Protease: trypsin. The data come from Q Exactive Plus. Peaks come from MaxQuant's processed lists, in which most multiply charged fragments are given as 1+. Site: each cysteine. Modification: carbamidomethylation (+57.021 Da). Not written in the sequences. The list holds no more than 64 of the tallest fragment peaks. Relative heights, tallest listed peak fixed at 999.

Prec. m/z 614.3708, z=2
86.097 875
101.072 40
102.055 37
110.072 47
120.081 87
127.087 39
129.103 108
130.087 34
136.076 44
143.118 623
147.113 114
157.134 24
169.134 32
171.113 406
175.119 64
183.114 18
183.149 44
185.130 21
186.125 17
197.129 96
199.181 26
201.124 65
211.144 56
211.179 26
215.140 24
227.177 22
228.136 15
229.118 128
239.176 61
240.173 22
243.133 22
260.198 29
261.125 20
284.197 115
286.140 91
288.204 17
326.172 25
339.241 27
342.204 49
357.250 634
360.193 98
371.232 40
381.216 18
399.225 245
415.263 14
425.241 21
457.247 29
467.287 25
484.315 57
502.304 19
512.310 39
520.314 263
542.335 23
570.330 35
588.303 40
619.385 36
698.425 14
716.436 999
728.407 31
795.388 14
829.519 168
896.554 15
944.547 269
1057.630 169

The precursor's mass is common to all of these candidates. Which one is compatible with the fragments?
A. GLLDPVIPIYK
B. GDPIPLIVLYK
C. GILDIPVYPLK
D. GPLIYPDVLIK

Best fit: C
Matching the b and y ions to the spectrum gives 9 for A, 1 for B, 14 for C and 2 for D.

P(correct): 99%
Explained peaks:
147.113  y1
260.198  y2
357.250  y3
520.314  y4
619.385  y5
716.436  y6
829.519  y7
415.263  y7^2+
944.547  y8
1057.630  y9
171.113  b2
284.197  b3
399.225  b4
512.310  b5
129.103  y1-H2O
130.087  y1-NH3
339.241  y3-H2O
502.304  y4-H2O
381.216  b4-H2O
143.118  a2
371.232  a4
484.315  a5
169.134  int(PV-CO)
183.149  int(IP-CO)
197.129  int(PV)
199.181  int(IL-CO)
201.124  int(LD-CO)
211.144  int(IP)
227.177  int(IL)
229.118  int(LD)
261.125  int(YP)
326.172  int(DIP)
342.204  int(ILD)
360.193  int(PVY)
425.241  int(DIPV)
457.247  int(PVYP)
570.330  int(PVYPL)
86.097  imm. L/I
136.076  imm. Y